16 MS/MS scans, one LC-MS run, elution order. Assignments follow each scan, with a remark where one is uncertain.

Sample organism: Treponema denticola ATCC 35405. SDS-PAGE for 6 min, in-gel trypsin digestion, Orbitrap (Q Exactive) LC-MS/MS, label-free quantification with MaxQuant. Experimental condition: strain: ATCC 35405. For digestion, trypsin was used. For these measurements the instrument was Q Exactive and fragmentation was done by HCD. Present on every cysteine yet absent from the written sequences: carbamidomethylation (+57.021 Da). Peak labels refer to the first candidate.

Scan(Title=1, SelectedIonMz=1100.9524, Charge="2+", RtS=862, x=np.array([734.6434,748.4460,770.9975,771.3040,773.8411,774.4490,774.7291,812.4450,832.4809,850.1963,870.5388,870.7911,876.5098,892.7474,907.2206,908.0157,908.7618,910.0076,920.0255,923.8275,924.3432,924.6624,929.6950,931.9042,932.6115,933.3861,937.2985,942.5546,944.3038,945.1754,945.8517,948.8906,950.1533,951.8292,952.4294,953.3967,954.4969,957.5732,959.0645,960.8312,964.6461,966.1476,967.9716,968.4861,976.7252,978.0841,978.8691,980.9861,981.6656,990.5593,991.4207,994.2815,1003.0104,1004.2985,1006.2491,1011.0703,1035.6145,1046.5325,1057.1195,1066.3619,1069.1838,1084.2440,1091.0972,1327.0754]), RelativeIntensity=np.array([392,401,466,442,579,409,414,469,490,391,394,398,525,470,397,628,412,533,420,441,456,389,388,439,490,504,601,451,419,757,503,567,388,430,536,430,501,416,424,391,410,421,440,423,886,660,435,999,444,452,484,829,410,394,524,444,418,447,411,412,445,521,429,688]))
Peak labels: none
Best candidate: unassigned

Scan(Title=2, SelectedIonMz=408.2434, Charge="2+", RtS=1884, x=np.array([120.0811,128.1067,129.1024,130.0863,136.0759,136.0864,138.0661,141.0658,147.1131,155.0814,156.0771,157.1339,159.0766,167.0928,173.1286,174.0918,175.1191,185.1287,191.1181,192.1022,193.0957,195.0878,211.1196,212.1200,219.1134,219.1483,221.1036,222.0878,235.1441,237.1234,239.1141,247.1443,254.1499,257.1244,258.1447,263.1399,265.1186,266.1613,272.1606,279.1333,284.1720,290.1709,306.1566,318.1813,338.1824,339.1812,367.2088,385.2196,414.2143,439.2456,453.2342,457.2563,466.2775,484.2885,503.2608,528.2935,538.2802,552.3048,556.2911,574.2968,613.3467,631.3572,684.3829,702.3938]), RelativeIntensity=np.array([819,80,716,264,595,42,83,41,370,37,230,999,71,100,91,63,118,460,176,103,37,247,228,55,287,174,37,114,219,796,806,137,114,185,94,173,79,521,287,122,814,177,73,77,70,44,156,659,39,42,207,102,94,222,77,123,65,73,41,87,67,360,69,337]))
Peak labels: y1 +K (147.1131), y2 +H (284.1720), y3 +T (385.2196), y4 +V (484.2885), y5 +F (631.3572), y6 +A (702.3938), b2 +IA (185.1287), y1-H2O (129.1024), y1-NH3 (130.0863), y2-H2O (266.1613), y3-H2O (367.2088), y4-H2O (466.2775), y5-H2O (613.3467), y6-H2O (684.3829), a2 (157.1339), int(AFV) (318.1813), int(VTH) (338.1824), imm(F) (120.0811)
Best candidate: IAFVTHK (confident)
Modifications: none | Precursor mass error: +2.6 ppm | Share of listed intensity explained: 50% | Bond coverage: 6 of 6 | Organism: Treponema denticola

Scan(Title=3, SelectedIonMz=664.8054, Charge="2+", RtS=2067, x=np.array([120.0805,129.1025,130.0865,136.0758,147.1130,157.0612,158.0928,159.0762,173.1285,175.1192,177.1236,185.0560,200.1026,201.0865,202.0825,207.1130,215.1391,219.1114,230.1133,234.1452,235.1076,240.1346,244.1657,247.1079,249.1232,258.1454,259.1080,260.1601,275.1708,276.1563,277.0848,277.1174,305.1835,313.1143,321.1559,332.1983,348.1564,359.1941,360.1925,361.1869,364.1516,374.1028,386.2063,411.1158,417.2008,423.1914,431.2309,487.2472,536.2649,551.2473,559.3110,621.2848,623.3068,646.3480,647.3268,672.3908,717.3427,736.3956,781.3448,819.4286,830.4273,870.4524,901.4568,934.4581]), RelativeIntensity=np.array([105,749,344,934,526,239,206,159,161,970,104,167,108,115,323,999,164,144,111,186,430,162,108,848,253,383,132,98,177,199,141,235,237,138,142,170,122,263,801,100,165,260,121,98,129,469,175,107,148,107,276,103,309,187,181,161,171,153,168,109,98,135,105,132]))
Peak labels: y1 +K (147.1130), y2 +Q (275.1708), y4 +M(ox)E (551.2473), y6 +TE (781.3448), b2 +AY (235.1076), b3 +E (364.1516), y1-H2O (129.1025), y1-NH3 (130.0865), y2-NH3 (258.1454), y3-H2O (386.2063), y6-CH4SO (717.3427), y7-CH4SO (830.4273), y8-CH4SO (901.4568), a2 (207.1130), imm(Y) (136.0758)
Best candidate: AYEALTEM(ox)EQK (leaning)

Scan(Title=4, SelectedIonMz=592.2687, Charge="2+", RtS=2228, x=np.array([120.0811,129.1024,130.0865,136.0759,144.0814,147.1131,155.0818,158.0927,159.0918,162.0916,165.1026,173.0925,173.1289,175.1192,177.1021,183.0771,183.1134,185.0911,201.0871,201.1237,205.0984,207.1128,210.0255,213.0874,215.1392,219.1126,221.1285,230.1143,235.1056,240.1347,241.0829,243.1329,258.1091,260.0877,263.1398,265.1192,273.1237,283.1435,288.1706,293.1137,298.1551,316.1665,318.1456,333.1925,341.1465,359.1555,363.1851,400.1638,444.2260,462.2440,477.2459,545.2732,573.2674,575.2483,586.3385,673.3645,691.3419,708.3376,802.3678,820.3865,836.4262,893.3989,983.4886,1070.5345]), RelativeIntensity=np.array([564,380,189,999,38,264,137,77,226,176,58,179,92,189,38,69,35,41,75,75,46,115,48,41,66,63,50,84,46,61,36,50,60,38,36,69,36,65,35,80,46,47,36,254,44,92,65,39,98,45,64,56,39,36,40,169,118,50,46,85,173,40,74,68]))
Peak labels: y1 +K (147.1131), y2 +W (333.1925), y5 +TQE (691.3419), y6 +E (820.3865), b2 +EA (201.0871), y1-H2O (129.1024), y1-NH3 (130.0865), y2-NH3 (316.1665), y3-H2O (444.2260), y4-NH3 (573.2674), y6-H2O (802.3678), b2-H2O (183.0771), a2 (173.0925), int(ETQ-H2O) (341.1465), int(ETQ) (359.1555), imm(Y) (136.0759), imm(W) (159.0918)
Best candidate: EAYETQEWK (fairly confident)
Modifications: none | Precursor mass error: +3.0 ppm | Share of listed intensity explained: 47% | Bond coverage: 5 of 8 | Organism: Treponema denticola

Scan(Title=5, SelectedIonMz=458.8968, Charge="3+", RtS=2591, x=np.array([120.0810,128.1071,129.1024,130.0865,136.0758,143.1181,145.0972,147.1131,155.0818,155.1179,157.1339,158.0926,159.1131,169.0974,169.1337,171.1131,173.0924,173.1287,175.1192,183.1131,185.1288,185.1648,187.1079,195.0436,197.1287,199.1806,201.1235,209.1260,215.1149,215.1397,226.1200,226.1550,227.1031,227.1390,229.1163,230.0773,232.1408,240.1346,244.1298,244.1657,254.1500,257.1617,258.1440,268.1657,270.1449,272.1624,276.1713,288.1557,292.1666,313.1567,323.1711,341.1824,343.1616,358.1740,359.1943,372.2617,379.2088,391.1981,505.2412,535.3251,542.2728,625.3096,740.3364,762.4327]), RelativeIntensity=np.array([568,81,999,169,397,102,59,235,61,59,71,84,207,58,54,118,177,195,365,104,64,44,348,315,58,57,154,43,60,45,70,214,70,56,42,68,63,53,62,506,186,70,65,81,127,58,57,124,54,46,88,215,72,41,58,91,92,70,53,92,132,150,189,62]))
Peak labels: none
Best candidate: no confident match

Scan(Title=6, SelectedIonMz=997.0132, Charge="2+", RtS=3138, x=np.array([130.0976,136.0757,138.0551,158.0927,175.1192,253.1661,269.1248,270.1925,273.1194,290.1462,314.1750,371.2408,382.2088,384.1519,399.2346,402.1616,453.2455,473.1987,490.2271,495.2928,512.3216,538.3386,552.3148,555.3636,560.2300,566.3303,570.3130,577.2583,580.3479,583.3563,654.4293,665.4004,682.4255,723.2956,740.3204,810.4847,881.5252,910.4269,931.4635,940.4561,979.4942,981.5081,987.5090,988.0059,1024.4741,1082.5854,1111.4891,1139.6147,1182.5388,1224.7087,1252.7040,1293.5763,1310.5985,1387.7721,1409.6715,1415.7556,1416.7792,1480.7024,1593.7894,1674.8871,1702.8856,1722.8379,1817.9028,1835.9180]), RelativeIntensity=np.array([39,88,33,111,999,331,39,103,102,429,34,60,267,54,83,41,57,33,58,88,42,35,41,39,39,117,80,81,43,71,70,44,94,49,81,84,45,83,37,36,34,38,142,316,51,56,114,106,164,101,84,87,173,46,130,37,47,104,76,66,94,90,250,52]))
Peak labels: none
Best candidate: unassigned

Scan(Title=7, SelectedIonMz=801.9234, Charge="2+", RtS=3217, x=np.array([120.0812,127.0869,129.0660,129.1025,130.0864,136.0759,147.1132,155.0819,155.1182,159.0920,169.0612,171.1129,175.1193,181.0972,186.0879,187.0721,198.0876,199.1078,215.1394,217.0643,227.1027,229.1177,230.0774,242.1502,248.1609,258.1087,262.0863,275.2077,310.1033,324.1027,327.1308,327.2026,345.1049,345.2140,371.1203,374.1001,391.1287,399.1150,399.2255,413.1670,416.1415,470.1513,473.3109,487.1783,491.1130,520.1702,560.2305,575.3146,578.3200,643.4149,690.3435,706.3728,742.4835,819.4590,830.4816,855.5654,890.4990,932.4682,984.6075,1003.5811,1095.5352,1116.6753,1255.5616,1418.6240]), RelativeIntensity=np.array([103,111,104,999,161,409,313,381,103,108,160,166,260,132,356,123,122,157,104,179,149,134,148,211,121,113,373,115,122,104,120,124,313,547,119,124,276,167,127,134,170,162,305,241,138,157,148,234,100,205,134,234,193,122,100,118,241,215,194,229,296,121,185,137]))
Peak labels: y1 +K (147.1132), y2 +K (275.2077), y5 +STD (578.3200), y7 +GA (706.3728), y8 +I (819.4590), y9 +A (890.4990), y10 +I (1003.5811), y11 +I (1116.6753), b2 +DN (230.0774), b3 +D (345.1049), b4 +A (416.1415), b5 +A (487.1783), y1-H2O (129.1025), y1-NH3 (130.0864), b4-NH3 (399.1150), b5-NH3 (470.1513), b12-NH3 (1095.5352), int(AIG) (242.1502), int(DAA) (258.1087)
Best candidate: DNDAAIIAIGASTDKK (confident)
Modifications: none | Precursor mass error: +3.9 ppm | Share of listed intensity explained: 35% | Bond coverage: 11 of 15 | Organism: Treponema denticola

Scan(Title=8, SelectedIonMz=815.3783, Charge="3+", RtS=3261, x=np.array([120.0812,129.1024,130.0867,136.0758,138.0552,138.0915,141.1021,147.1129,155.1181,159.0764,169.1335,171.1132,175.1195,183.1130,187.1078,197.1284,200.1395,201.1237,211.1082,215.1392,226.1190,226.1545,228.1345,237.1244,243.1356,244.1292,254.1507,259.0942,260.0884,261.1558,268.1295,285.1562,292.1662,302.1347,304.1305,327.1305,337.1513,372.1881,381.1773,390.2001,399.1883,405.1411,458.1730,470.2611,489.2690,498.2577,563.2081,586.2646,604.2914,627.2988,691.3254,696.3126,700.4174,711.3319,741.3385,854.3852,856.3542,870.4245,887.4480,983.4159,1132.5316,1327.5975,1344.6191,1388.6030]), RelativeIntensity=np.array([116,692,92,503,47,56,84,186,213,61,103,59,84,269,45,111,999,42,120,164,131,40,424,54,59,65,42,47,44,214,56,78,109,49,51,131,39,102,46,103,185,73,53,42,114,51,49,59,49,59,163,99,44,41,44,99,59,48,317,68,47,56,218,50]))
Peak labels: none
Best candidate: no peptide assigned

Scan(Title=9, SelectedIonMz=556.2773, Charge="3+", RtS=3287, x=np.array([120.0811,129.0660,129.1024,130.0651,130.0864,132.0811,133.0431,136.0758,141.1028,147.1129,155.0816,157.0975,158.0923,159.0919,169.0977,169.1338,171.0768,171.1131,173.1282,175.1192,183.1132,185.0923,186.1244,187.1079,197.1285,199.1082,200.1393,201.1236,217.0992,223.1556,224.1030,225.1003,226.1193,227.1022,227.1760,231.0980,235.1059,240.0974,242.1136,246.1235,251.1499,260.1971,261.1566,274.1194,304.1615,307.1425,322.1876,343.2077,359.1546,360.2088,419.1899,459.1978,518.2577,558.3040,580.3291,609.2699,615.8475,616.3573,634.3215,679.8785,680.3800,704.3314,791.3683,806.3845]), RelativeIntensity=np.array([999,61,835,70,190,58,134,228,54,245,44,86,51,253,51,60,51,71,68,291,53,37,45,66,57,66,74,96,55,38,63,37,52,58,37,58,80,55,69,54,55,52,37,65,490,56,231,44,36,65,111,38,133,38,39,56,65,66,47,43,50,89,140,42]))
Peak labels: y1 +R (175.1192), y2 +E (304.1615), y3 +D (419.1899), y4 +V (518.2577), y5 +W (704.3314), y6 +S (791.3683), b5 (634.3215), y1-NH3 (158.0923), int(KDD) (359.1546), imm(F) (120.0811), imm(W) (159.0919)
Best candidate: FKKDDIESWVDER (fairly confident)
Modifications: none | Precursor mass error: +6.1 ppm | Share of listed intensity explained: 37% | Bond coverage: 7 of 12 | Organism: Treponema denticola

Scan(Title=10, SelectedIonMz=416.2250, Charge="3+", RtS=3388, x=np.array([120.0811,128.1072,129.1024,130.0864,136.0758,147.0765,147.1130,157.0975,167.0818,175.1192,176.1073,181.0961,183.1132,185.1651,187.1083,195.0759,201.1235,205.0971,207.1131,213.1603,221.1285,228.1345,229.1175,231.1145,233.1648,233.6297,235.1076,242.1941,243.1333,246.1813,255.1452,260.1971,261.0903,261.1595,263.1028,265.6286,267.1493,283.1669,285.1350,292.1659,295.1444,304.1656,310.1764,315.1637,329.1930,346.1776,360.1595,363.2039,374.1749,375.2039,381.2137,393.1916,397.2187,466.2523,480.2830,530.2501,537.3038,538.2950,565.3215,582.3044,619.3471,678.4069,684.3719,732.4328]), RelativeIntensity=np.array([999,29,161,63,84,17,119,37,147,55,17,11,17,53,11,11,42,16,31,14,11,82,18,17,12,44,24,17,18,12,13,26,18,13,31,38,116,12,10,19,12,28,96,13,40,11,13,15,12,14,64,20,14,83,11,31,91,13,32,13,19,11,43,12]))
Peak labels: none
Best candidate: unidentified

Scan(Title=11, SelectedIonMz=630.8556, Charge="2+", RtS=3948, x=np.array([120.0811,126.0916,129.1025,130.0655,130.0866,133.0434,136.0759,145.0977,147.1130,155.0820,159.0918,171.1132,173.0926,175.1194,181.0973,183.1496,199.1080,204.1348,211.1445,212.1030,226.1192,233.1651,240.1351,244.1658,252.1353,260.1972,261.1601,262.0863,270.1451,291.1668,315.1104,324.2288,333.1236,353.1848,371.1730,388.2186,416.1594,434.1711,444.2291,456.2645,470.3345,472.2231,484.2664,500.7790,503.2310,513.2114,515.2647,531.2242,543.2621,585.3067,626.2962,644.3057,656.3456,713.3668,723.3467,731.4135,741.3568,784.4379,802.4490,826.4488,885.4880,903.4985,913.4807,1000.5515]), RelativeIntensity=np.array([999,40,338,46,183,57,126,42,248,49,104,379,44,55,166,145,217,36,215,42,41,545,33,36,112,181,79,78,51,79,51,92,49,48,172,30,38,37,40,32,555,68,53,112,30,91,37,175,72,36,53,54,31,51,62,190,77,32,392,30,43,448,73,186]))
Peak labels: y1 +K (147.1130), y2 +I (260.1972), y4 +PL (470.3345), y6 +TC (731.4135), y7 +A (802.4490), y8 +T (903.4985), y9 +P (1000.5515), y9++ (500.7790), b2 +FL (261.1601), y1-H2O (129.1025), y1-NH3 (130.0866), y7-H2O (784.4379), y8-H2O (885.4880), a2 (233.1651), int(TA-CO) (145.0977), int(TA-H2O) (155.0820), int(PT-CO) (171.1132), int(TA) (173.0926), int(PT-H2O) (181.0973), int(LP-CO) (183.1496), int(PT) (199.1080), int(LP) (211.1445), int(PTA-H2O) (252.1353), int(TC) (262.0863), int(PTA) (270.1451), int(ATC-H2O) (315.1104), int(PLI) (324.2288), int(ATC) (333.1236), int(CPL) (371.1730), int(TATC) (434.1711), int(TCPL) (472.2231), int(PTATC) (531.2242), imm(F) (120.0811), imm(C(cam)) (133.0434)
Best candidate: FLPTATCPLIK (confident)
Modifications: only the fixed ones | Precursor mass error: +1.5 ppm | Share of listed intensity explained: 81% | Bond coverage: 7 of 10 | Organism: Treponema denticola

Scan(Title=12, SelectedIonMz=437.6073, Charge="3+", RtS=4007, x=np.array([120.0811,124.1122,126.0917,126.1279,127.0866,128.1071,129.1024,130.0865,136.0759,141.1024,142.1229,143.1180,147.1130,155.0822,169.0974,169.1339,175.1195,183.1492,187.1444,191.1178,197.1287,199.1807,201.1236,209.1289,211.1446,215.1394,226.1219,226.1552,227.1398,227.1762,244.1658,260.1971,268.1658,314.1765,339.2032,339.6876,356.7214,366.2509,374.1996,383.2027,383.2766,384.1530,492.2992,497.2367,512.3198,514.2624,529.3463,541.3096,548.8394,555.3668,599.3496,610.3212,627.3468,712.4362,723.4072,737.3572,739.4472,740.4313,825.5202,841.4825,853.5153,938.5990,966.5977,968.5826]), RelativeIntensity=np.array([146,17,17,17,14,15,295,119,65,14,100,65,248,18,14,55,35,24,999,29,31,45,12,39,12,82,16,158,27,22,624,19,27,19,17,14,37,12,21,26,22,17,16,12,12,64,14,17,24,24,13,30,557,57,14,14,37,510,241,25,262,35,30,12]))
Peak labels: y1 +K (147.1130), y2 +P (244.1658), y8++ (492.2992), y9++ +L (548.8394), b2 +TI (215.1394), b7 (841.4825), y1-H2O (129.1024), y1-NH3 (130.0865), y2-H2O (226.1552), y2-NH3 (227.1398), b2-H2O (197.1287), a2 (187.1444), int(LLR) (383.2766), int(LLRE) (512.3198), int(LRED) (514.2624)
Best candidate: TILLREDLIPK (leaning)

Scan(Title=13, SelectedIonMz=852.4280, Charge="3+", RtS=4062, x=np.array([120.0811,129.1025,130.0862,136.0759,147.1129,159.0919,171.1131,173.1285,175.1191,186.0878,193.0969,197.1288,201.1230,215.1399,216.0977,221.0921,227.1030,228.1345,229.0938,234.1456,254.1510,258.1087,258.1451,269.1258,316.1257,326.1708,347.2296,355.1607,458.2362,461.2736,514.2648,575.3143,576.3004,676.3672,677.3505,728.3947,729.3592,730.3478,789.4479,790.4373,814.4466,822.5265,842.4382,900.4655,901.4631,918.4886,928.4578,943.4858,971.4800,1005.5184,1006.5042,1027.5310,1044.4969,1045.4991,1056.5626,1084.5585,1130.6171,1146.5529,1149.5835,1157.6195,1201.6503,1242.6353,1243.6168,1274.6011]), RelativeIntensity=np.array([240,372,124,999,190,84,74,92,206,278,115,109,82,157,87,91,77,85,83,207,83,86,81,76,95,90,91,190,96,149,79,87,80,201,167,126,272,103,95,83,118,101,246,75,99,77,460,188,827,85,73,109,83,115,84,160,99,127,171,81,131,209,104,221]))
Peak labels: none
Best candidate: no peptide assigned

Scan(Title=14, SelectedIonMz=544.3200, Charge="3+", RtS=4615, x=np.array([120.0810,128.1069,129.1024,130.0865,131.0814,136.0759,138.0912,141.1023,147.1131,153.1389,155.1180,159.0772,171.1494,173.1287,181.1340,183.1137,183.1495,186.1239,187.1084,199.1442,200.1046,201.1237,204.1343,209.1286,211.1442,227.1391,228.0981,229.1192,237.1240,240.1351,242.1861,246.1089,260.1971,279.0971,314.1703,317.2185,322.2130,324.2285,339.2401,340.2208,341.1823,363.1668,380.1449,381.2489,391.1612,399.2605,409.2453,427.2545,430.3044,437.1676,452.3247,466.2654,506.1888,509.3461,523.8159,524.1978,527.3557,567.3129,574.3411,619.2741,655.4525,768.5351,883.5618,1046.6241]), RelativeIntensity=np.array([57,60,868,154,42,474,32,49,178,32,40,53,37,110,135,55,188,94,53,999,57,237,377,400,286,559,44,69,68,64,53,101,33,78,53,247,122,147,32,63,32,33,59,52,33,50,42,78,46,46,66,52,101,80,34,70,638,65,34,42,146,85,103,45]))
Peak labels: none
Best candidate: unidentified

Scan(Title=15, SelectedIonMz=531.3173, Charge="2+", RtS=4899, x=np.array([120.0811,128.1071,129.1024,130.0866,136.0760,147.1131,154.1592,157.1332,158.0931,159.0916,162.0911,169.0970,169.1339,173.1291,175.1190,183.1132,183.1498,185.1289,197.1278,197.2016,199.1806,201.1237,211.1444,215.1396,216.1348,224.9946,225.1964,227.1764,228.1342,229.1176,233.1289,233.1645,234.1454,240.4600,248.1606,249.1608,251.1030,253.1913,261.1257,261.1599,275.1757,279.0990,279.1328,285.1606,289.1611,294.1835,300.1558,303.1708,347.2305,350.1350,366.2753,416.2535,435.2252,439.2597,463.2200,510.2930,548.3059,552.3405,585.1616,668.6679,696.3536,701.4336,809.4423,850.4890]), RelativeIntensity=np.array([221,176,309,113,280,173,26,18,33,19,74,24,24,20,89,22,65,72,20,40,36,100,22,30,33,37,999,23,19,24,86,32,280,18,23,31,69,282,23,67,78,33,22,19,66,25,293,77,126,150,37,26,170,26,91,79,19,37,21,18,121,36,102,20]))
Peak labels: none
Best candidate: unassigned

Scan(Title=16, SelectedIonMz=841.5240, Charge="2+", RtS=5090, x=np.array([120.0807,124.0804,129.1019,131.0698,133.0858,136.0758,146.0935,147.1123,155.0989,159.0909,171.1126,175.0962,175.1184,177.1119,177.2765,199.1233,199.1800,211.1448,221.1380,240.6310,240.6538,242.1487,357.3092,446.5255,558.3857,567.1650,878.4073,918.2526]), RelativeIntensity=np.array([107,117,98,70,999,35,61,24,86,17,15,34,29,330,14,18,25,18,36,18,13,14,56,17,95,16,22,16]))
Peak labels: none
Best candidate: unknown